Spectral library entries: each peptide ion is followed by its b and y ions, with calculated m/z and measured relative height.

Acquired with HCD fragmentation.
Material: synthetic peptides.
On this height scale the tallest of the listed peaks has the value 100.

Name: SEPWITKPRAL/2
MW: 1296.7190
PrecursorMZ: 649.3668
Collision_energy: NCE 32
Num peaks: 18
132.10 1 y1
217.08 9 b2
314.13 5 b3
343.22 1 y6^2+
359.24 1 y3
399.76 2 y7^2+
456.29 19 y4
492.80 12 y8^2+
500.21 4 b4
541.33 100 y9^2+
584.39 11 y5
605.85 1 y10^2+
613.30 2 b5
685.44 59 y6
714.35 1 b6
798.52 47 y7
984.60 16 y8
1081.65 20 y9

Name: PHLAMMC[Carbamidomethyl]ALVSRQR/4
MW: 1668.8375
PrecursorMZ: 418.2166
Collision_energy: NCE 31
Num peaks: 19
175.12 10 y1
210.12 1 b4^2+
235.12 24 b2
273.66 2 y4^2+
303.18 5 y2
323.19 11 y5^2+
330.52 1 y8^3+
348.20 9 b3
379.74 24 y6^2+
415.25 60 y7^2+
419.24 31 b4
495.27 100 y8^2+
546.31 1 y4
550.28 31 b5
560.79 35 y9^2+
626.31 1 y10^2+
645.38 3 y5
681.32 6 b6
829.50 1 y7

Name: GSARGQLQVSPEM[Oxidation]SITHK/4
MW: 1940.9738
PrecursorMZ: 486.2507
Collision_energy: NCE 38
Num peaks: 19
145.06 14 b2
147.11 89 y1
216.10 11 b3
279.14 10 b6^2+
284.17 45 y2
293.17 10 y5^2+
335.69 13 b7^2+
372.20 13 b4
385.22 45 y3
429.22 12 b5
479.74 96 y8^2+
523.25 39 y9^2+
557.28 100 b6
585.34 35 y5
670.36 37 b7
732.37 32 y6
798.42 36 b8
861.41 21 y7
958.47 14 y8

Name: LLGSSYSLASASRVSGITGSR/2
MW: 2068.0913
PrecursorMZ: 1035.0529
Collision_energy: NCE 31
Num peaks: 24
175.12 100 y1
227.18 31 b2
319.17 18 y3
420.22 39 y4
458.26 23 b5
533.30 23 y5
589.32 26 y12^2+
624.84 28 y13^2+
677.36 31 y7
681.38 29 y14^2+
708.36 19 b7
724.89 24 y15^2+
776.43 34 y8
806.43 37 y16^2+
849.94 32 y17^2+
893.46 20 y18^2+
921.97 52 y19^2+
978.51 37 y20^2+
1248.67 17 y13
1293.68 24 b13
1392.75 18 b14
1649.89 41 b17
1807.95 15 b19
1894.99 42 b20

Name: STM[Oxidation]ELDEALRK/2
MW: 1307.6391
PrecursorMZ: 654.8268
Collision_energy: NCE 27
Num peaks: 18
147.11 17 y1
189.09 14 b2
303.21 16 y2
336.12 11 b3
416.30 12 y3
465.16 29 b4
487.34 17 y4
560.79 100 y9^2+
578.25 10 b5
581.77 8 b10^2+
611.31 28 y10^2+
616.38 53 y5
693.28 17 b6
731.40 94 y6
844.49 59 y7
973.53 69 y8
1120.57 26 y9
1162.54 10 b10

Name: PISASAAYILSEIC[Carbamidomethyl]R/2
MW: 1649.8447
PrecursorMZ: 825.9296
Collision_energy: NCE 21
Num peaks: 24
175.12 17 y1
211.14 52 b2
298.18 15 b3
335.15 16 y2
369.21 36 b4
448.23 32 y3
456.25 27 b5
527.28 49 b6
577.28 32 y4
598.31 85 y10^2+
598.32 85 b7
664.31 100 y5
761.38 44 b8
777.39 92 y6
777.40 92 y14^2+
874.47 52 b9
890.48 80 y7
987.55 52 b10
1053.54 83 y8
1124.58 78 y9
1195.61 37 y10
1282.65 34 y11
1353.68 24 y12
1440.72 85 y13

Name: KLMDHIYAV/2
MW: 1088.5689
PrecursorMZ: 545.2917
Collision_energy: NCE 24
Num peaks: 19
118.09 6 y1
189.12 21 y2
242.19 2 b2
313.16 2 b5^2+
352.19 14 y3
369.70 12 b6^2+
373.23 2 b3
451.23 50 b7^2+
465.27 2 y4
486.75 100 b8^2+
488.25 3 b4
602.33 3 y5
625.31 14 b5
717.36 3 y6
738.40 36 b6
848.40 7 y7
901.46 21 b7
961.48 9 y8
972.50 8 b8

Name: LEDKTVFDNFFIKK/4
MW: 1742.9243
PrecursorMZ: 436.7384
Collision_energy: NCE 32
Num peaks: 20
147.11 65 y1
243.13 29 b2
268.18 8 y4^2+
275.21 96 y2
341.72 17 y5^2+
358.16 8 b3
388.29 65 y3
398.74 19 y6^2+
486.26 10 b4
529.79 43 y8^2+
535.36 100 y4
629.85 12 y10^2+
682.43 52 y5
686.37 13 b6
693.89 6 y11^2+
796.47 39 y6
911.50 37 y7
948.47 13 b8
1058.57 21 y8
1062.51 7 b9